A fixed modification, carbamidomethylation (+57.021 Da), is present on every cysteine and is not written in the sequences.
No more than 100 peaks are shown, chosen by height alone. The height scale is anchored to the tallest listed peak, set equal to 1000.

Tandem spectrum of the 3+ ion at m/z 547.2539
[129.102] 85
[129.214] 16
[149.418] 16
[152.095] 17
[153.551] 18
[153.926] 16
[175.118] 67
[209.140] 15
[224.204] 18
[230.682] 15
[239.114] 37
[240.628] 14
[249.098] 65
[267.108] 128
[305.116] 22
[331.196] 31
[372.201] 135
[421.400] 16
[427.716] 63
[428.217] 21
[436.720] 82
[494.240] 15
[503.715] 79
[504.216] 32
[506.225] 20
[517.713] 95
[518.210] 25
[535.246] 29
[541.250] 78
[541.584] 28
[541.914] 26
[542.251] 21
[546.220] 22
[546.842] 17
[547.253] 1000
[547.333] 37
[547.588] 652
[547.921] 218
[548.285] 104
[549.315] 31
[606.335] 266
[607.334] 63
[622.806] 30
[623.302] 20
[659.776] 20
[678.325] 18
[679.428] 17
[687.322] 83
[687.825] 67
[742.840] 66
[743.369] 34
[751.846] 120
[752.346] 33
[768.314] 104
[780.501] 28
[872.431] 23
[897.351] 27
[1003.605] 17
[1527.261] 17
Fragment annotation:
175.118: y1 +R
549.315: y4 +QVF
606.335: y5 +G
372.201: y6(2+) +H
872.431: y7 +E
436.720: y7(2+)
494.240: y8(2+) +D
622.806: y10(2+) +KE
687.322: y11(2+) +E
751.846: y12(2+) +E
267.108: b2 +HE
768.314: b6
897.351: b7 +E
517.713: b8(2+) +H
659.776: b11(2+) +GQV
427.716: y7-H2O(2+)
678.325: y11-H2O(2+)
742.840: y12-H2O(2+)
249.098: b2-H2O
506.225: b4-H2O
239.114: a2
541.250: precursor-H2O(3+)
547.253: precursor(3+)
428.217: y7-H2O(2+) M+1
518.210: b8(2+) M+1
541.584: precursor-H2O(3+) M+1
541.914: precursor-H2O(3+) M+2
542.251: precursor-H2O(3+) M+3
547.588: precursor(3+) M+1
547.921: precursor(3+) M+2
607.334: y5 M+1
687.825: y11(2+) M+1
752.346: y12(2+) M+1
Likeliest peptide: HEEKEDEHGQVFR
Confidence: secure
Alternatives: none found
Modifications: none
Theoretical neutral mass: 1638.7386 Da
Explained intensity: 83%
Bond coverage: 10 of 12
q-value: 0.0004
Protein match: SHSP domain-containing protein (PSYICH_LOCUS12577, A0A9P0D5B1)
Position in protein: 109-121
Organism: Psylliodes chrysocephalus
Neutral mass: 1638.740 Da
Order not shown by the fragments: K4-E5, Q10-V11

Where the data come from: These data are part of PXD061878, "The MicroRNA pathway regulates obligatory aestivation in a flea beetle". The sample was prepared from Psylliodes chrysocephalus. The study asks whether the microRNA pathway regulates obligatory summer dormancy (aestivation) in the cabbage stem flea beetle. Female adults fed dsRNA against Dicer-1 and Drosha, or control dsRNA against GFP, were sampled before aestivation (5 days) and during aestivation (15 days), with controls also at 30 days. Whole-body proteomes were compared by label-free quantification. Digested with trypsin. Peptides were fragmented with HCD and the spectra were recorded on Q Exactive.